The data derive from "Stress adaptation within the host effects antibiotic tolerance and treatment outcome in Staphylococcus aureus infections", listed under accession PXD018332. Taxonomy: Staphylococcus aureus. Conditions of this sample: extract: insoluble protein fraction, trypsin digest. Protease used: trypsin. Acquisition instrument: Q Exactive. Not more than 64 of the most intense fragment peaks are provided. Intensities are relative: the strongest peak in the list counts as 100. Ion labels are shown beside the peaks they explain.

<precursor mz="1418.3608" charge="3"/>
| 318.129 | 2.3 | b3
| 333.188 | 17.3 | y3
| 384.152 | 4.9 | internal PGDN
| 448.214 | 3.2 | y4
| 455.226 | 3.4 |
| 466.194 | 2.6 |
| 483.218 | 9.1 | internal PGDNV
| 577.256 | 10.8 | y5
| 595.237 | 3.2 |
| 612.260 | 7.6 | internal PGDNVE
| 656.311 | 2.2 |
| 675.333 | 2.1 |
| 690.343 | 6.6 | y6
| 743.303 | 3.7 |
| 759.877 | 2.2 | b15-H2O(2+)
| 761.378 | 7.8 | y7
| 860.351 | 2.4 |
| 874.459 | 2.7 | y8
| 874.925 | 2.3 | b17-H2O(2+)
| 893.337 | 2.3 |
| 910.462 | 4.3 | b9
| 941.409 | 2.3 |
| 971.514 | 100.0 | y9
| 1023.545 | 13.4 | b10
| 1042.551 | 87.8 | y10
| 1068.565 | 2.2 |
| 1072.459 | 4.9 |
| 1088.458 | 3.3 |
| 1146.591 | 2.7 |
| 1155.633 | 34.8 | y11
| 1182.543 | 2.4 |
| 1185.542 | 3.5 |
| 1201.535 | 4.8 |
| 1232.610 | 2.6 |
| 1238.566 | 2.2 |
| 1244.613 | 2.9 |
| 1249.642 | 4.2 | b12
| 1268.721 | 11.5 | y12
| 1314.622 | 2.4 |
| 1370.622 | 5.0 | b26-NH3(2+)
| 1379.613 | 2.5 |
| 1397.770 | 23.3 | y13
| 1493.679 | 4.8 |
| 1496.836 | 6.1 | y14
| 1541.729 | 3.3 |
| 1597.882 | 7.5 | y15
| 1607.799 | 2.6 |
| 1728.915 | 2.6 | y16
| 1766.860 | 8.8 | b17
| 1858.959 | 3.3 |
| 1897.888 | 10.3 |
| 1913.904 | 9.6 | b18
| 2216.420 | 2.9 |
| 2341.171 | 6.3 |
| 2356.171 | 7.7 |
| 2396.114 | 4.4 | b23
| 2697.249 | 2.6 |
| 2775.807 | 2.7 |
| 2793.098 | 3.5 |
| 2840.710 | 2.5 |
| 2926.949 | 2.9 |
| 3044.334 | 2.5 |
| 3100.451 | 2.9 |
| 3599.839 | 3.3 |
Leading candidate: TTDVTGVVHLPEGTEMVM(ox)PGDNVEMTVELIAPIAIEDGTR
Conf.: likely
Also possible: TTDVTGVVHLPEGTEMVMP(ox)GDNVEMTVELIAPIAIEDGTR, unlikely; TTDVTGVVHLPEGTEMVMPGDNVEM(ox)TVELIAPIAIEDGTR, unlikely
Positional isomers that this scan does not fully resolve.
Protein match: Elongation factor Tu (tuf, P64028); Taxon: Staphylococcus aureus; Precursor neutral mass: 4252.061 Da